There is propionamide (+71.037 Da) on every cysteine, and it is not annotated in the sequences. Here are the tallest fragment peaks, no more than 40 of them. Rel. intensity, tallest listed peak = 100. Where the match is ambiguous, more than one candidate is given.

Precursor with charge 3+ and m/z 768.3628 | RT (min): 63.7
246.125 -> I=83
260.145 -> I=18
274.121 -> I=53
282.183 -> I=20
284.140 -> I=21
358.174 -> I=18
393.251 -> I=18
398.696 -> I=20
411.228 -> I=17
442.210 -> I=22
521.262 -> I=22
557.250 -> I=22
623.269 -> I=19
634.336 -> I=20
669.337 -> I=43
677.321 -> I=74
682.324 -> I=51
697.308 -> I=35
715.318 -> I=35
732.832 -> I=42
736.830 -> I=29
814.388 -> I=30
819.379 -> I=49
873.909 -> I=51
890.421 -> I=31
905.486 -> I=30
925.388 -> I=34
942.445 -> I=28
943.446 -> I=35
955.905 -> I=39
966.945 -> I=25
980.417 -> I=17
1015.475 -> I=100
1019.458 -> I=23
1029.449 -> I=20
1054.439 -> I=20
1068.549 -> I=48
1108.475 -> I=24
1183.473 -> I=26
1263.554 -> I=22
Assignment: none found
Neutral mass: 2302.067 Da

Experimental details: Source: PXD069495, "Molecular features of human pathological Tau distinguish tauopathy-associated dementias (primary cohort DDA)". The sample analysed here came from Homo sapiens. Enzymatic digestion was performed using trypsin. The measurements were made on timsTOF Pro.